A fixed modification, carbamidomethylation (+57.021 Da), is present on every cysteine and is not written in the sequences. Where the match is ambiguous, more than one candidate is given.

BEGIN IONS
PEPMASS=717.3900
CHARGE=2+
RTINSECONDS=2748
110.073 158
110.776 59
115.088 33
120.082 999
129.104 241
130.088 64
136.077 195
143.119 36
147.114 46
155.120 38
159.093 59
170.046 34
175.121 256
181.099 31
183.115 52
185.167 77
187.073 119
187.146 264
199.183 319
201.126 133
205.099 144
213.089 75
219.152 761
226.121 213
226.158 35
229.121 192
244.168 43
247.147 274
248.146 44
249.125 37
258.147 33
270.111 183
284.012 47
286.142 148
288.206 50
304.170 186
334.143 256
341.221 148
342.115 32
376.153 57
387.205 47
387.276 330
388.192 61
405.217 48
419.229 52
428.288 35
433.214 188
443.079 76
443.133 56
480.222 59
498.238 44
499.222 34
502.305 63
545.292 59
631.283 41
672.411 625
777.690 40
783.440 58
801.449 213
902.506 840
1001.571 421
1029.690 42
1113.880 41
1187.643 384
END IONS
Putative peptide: VFGEVTEGLDVLR (confidence 99%)
Modified residues: none; Mass error: +6.4 ppm; Source protein: Peptidyl-prolyl cis-trans isomerase E (PPIE, Q9UNP9); Protein's organism: Homo sapiens; Neutral mass: 1432.765 Da; Order not fixed by the main ion series: V1-F2, G8-L9
Interpreted peaks:
imm(F)	120.082
y_1	175.121
internal VT-H2O	183.115
internal GE	187.073
internal VT	201.126
internal FG	205.099
a_2	219.152
internal EV	229.121
b_2	247.147
internal GEV	286.142
y_2	288.206
b_3	304.170
internal FGE	334.143
y_3	387.276
a_4	405.217
b_4	433.214
y_4	502.305
y_6	672.411
y_7-H2O	783.440
y_7	801.449
y_8	902.506
y_9	1001.571
y_11	1187.643

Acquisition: The sample is from Homo sapiens. Note that fragmentation was by HCD.